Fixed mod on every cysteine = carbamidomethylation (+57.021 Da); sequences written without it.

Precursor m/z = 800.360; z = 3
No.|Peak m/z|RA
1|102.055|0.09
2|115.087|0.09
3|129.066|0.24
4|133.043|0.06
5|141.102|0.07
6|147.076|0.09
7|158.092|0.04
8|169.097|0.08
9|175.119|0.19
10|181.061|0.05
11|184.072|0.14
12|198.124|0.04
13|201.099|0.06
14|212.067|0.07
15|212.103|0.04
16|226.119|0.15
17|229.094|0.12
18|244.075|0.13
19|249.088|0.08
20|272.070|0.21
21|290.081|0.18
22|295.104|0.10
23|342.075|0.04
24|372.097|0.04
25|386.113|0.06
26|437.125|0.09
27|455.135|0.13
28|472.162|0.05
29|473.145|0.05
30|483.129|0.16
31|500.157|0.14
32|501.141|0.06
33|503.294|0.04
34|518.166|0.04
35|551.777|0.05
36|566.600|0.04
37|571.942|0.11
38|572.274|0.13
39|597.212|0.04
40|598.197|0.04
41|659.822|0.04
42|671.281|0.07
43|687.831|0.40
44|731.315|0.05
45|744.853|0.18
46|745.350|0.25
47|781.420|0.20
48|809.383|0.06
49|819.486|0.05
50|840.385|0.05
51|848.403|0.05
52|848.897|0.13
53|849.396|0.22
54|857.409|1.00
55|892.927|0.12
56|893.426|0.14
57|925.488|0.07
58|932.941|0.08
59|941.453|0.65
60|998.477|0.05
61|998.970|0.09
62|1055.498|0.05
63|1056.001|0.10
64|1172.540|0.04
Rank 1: ECNNPAPQNGGASCPGREVQTR, probability 0.90
Molecular formula: C93H151N35O36S2
Intensity explained: 72%
Protein match: Complement C8 alpha chain (C8A, A0A5F5PQS3)
Location: 566-587
Measured neutral mass: 2398.058 Da
Interpreted peaks: 102.055 -> a1 | 129.066 -> int(GA) | 133.043 -> Imm-C(cam) | 141.102 -> int(PA-CO) | 158.092 -> y1-NH3 | 169.097 -> int(PA) | 175.119 -> y1 | 198.124 -> int(PQ-CO) | 201.099 -> int(NN-CO) | 212.103 -> int(NP) | 226.119 -> int(PQ) | 229.094 -> int(NN) | 272.070 -> b2-H2O | 290.081 -> b2 | 386.113 -> b3-H2O | 500.157 -> b4-H2O | 501.141 -> b4-NH3 | 503.294 -> y4 | 518.166 -> b4 | 551.777 -> y9++ | 597.212 -> b5-H2O | 598.197 -> b5-NH3 | 687.831 -> y13++ | 744.853 -> y14++ | 745.350 -> y14++ 13C | 848.403 -> y16-H2O++ | 848.897 -> y16-NH3++ | 849.396 -> y16-NH3++ 13C | 857.409 -> y16++ | 892.927 -> y17++ | 893.426 -> y17++ 13C | 925.488 -> y8-NH3 | 932.941 -> y18-NH3++ | 941.453 -> y18++ | 998.477 -> y19++ | 1055.498 -> y20++ | 1056.001 -> y20++ 13C | 1172.540 -> y10-NH3

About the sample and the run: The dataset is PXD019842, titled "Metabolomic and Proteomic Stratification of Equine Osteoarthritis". The biological material was derived from Equus caballus. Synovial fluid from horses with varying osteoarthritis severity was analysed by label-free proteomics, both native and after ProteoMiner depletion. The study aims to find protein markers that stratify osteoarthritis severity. The sample: material: synovial fluid; extract: ProteoMiner depleted. Peptides were generated by digestion with trypsin. Instrument: Q Exactive.